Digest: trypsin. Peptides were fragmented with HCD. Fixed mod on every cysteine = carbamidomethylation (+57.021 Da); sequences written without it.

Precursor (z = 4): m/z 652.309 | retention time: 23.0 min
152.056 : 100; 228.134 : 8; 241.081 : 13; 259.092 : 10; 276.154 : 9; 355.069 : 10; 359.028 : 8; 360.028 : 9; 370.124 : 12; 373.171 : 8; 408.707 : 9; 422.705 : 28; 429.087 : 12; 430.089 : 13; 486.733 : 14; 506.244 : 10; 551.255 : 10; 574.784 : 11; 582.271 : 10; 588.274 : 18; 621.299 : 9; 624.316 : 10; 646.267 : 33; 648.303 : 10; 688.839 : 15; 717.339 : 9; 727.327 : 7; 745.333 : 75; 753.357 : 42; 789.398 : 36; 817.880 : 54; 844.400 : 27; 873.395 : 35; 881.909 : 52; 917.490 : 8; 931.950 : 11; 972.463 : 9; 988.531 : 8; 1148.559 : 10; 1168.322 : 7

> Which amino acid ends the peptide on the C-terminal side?
The residue is lysine (K).

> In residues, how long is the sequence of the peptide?
Peptide length = 23 residues.

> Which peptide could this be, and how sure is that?
SKEDGEVVQEEEVCAKPSVTEEK
ID confidence: 0.99

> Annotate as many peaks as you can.
y2	276.15
y4	506.24
y7	789.40
y8	917.49
y9	988.53
y10	1148.56
y10++	574.78
y11++	624.32
y12++	688.84
y13++	753.36
y14++	817.88
y15++	881.91
y15+++	588.27
y16+++	621.30
b6	646.27
b7	745.33
b7++	373.17
b8	844.40
b8++	422.71
b9	972.46
b9++	486.73
b10++	551.26
y15-NH3++	873.40
b7-H2O	727.33
a7	717.34
int(VQ)	228.13
int(EE-H2O)	241.08
int(EE)	259.09